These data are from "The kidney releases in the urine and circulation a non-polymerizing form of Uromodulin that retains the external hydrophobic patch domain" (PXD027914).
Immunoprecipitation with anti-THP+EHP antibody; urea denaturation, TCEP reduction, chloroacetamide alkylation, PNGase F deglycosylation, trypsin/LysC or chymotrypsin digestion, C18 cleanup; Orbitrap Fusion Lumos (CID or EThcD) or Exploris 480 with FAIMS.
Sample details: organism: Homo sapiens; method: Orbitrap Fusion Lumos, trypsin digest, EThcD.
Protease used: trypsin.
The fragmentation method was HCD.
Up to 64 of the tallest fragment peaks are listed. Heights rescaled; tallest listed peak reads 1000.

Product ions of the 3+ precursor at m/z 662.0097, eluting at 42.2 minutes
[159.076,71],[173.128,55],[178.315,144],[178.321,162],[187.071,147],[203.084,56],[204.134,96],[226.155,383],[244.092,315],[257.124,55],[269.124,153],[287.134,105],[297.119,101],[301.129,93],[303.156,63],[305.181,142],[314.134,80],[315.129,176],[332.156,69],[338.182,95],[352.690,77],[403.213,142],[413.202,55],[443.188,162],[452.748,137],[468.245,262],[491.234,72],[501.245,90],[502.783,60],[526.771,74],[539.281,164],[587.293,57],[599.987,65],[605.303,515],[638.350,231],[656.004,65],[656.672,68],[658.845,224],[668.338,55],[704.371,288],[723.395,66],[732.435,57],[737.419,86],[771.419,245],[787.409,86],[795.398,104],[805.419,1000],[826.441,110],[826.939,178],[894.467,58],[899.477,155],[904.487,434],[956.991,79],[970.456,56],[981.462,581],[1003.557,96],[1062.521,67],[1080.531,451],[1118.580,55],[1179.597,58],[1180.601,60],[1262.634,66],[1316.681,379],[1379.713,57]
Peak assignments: 204.134 [y2 +GK] | 305.181 [y3 +T] | 468.245 [y4 +Y] | 605.303 [y5 +H] | 303.156 [y5++] | 704.371 [y6 +V] | 352.690 [y6++] | 805.419 [y7 +T] | 403.213 [y7++] | 904.487 [y8 +V] | 452.748 [y8++] | 1003.557 [y9 +V] | 1118.580 [y10 +D] | 1316.681 [y12 +PT] | 658.845 [y12++] | 771.419 [y14++ +PK] | 899.477 [y17++ +GAQ] | 599.987 [y17+++] | 956.991 [y18++ +D] | 187.071 [b2 +AD] | 244.092 [b3 +G] | 315.129 [b4 +A] | 443.188 [b5 +Q] | 668.338 [b7 +PK] | 981.462 [b10 +PTD] | 491.234 [b10++] | 1080.531 [b11 +V] | 1179.597 [b12 +V] | 1379.713 [b14 +TV] | 587.293 [y5-H2O] | 787.409 [y7-H2O] | 826.441 [y15-H2O++] | 826.939 [y15-NH3++] | 297.119 [b4-H2O] | 1062.521 [b11-H2O] | 1262.634 [b13-H2O] | 159.076 [a2] | 287.134 [a4] | 656.004 [precursor-H2O+++] | 226.155 [int PK] | 257.124 [int GAQ] | 301.129 [int HY] | 314.134 [int PTD] | 338.182 [int TVH] | 413.202 [int PTDV] | 501.245 [int TVHY] | 539.281 [int PKPTD] | 638.350 [int PKPTDV] | 1180.601 [b12 isotope]
Leading candidate: ADGAQPKPTDVVTVHYTGK, probability 99%
Molecular formula: C87H138N24O29
Theoretical neutral mass: 1983.0062 Da
Precursor error: +0.6 ppm
Intensity explained: 87%
Bonds covered: 15 of 18
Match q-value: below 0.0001
Precursor neutral mass: 1983.007 Da